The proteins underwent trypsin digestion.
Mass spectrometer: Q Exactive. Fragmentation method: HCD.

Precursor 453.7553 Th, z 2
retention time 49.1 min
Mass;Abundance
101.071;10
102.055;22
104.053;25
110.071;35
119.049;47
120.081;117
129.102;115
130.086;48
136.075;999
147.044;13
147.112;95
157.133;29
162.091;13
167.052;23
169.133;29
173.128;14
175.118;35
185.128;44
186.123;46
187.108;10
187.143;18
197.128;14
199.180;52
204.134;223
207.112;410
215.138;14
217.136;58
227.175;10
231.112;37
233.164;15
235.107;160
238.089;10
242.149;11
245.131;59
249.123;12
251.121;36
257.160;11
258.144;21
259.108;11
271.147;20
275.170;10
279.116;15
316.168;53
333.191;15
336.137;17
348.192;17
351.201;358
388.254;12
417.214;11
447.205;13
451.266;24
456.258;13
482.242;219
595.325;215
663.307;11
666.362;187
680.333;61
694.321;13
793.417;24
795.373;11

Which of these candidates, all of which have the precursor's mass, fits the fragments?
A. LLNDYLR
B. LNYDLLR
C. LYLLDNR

Answer: A
Match counts for b and y ions: 5 for A, 2 for B and 2 for C.

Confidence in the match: probable, 85%
Alternatives: LIENYVR - unlikely, 5%
Annotation under the best match:
m/z 136.08: immonium Y
m/z 175.12: y1
m/z 199.18: a2
m/z 227.18: b2
m/z 451.27: y3
m/z 663.31: y5-NH3
m/z 680.33: y5
m/z 793.42: y6